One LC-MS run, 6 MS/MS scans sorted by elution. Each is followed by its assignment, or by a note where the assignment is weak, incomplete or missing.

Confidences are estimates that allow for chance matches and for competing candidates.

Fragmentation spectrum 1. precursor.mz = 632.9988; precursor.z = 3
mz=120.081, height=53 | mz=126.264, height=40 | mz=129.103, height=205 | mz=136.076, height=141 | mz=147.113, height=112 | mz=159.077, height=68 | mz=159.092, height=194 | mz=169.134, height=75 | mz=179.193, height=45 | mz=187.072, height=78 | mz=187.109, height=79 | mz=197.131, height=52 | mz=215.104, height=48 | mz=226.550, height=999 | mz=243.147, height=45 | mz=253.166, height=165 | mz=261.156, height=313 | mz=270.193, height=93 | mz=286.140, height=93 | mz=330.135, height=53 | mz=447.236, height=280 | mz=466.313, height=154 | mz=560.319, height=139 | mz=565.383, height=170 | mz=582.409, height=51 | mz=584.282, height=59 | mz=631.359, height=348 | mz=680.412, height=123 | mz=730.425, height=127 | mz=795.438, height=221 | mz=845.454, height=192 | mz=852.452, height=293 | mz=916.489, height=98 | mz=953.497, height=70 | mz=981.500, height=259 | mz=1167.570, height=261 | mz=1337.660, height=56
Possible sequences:
1. LRPVVDDGEADVALWNK: 99%
PTMs: none; Formula: C84H133N23O27; Mass error: +0.2 ppm; Intensity explained: 75%
Fragment assignments: y5 631.36 | y2 261.16 | b8 852.45 | y3 447.24 | b11 1167.57 | b9 981.50 | b7 795.44 | y1-H2O 129.10 | immonium W 159.09 | y7 845.45 | b5 565.38 | b2-NH3 253.17 | b4 466.31 | y4 560.32 | y6 730.43 | b6 680.41 | y1 147.11 | y8 916.49 | ADV internal 286.14 | b2 270.19 | VD-CO internal 187.11 | GE internal 187.07 | PV-CO internal 169.13 | GE-CO internal 159.08 | b11++ 584.28 | b13 1337.66 | PV internal 197.13 | VD internal 215.10 | y2-H2O 243.15

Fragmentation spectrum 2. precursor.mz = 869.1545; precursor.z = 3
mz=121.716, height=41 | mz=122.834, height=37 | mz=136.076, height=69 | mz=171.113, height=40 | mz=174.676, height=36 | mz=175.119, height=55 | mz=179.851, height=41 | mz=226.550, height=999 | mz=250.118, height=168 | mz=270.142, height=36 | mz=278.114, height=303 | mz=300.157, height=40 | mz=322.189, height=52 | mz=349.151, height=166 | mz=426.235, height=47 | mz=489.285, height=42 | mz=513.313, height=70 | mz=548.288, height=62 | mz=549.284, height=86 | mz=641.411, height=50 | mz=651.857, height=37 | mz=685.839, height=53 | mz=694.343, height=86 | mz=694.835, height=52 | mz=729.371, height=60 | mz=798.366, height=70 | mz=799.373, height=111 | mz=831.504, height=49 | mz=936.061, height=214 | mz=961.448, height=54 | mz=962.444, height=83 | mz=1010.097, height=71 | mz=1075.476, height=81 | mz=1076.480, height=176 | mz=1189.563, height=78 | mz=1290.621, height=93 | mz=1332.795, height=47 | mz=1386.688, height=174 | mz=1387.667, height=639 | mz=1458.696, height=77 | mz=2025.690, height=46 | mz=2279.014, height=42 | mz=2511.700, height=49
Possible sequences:
1. IADSSNFPITNISAAHVIIKPGALR: 90%
PTMs: none; Formula: C117H193N33O34; Mass error: +1.1 ppm; Intensity explained: 10%
Fragment assignments: y18++ 936.06 | y5 513.31 | y1 175.12 | y6 641.41 | y13 1332.80 | b3 300.16

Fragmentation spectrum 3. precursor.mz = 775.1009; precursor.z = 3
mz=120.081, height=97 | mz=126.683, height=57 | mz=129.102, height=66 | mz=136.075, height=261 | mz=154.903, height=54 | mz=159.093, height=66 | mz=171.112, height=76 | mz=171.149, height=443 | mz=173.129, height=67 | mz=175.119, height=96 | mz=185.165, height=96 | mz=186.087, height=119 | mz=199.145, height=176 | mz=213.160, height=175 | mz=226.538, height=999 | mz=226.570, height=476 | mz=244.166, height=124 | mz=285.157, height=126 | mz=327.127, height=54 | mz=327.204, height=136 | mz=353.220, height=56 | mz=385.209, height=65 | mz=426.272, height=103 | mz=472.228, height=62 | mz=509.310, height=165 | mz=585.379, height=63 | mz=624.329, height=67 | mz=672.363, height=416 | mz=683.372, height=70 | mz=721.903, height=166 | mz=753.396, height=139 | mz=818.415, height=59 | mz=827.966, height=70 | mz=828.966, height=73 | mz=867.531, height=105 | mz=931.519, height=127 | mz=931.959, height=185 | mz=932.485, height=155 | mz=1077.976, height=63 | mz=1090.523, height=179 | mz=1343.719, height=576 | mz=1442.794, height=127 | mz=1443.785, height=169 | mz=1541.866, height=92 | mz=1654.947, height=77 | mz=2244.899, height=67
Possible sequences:
1. VVGEANVLVVPTDVSKLDDVVR: 90%
PTMs: none; Formula: C102H175N27O34; Mass error: +0.6 ppm; Intensity explained: 41%
Fragment assignments: y12 1343.72 | a2 171.15 | y12++ 672.36 | b2 199.15 | y13 M+1 1443.79 | y13++ 721.90 | NVL internal 327.20 | y13 1442.79 | y8 931.52 | ANV internal 285.16 | NVLV internal 426.27 | y1 175.12 | y14 1541.87 | y15 1654.95 | y15++ 827.97 | b4 385.21

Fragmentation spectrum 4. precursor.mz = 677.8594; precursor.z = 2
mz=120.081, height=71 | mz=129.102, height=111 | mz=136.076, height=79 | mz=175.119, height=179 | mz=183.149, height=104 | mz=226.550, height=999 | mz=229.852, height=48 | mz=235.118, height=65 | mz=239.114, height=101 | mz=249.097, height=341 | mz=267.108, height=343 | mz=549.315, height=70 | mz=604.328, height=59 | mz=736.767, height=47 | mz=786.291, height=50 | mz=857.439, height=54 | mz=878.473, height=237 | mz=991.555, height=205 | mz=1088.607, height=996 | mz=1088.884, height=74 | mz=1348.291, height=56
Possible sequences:
1. [Acetyl]-SHPLSLENIFR: 99%
PTMs: acetylation on the N-terminus; Formula: C61H95N17O18; Mass error: +0.1 ppm; Intensity explained: 62%
Fragment assignments: y9 1088.61 | b2 267.11 | b2-H2O 249.10 | y7 878.47 | y8 991.56 | y1 175.12 | a2 239.11 | immonium F 120.08 | y4 549.32 | HP internal 235.12 | y10-H2O++ 604.33

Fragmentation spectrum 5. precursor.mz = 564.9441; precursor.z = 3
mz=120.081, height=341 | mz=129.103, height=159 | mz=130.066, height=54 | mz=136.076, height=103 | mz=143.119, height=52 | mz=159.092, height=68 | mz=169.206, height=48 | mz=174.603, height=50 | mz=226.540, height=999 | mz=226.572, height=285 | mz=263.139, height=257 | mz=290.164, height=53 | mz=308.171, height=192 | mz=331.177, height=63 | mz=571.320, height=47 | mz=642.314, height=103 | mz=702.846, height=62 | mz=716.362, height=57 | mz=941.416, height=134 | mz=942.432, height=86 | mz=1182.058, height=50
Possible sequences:
1. AVHWNFGEKVDFPF: 90%
PTMs: none; Formula: C83H109N19O20; Mass error: +0.5 ppm; Intensity explained: 37%
Fragment assignments: immonium F 120.08 | y2 263.14 | b3 308.17 | b8 941.42 | b11++ 642.31 | immonium W 159.09 | b3-H2O 290.16 | a2 143.12

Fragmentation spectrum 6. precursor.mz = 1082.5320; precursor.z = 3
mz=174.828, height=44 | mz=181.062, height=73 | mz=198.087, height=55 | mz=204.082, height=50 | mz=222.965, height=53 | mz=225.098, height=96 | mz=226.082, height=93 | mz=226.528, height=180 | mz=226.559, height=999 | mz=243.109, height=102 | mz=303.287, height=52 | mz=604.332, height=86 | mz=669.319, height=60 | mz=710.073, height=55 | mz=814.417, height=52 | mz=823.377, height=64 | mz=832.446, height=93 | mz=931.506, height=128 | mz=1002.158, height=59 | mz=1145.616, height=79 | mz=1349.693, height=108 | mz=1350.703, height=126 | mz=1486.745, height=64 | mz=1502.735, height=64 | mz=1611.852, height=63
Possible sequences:
1. QNPGPQWEQLKTDNPYGFDVVVEATGVEK: 60%
Fragment assignments: y9 931.51 | y13 M+1 1350.70 | y13 1349.69 | b2 243.11 | b2-H2O 225.10 | b2-NH3 226.08 | y8 832.45 | y6 604.33 | y11 1145.62 | y8-H2O 814.42

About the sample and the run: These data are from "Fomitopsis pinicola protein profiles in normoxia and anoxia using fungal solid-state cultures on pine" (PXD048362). The material is from Fomitopsis pinicola. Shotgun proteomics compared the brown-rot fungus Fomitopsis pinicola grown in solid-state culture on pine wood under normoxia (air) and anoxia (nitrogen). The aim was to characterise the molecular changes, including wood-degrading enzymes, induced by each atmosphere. Digested with trypsin. What were the spectra measured on? Orbitrap Exploris 480.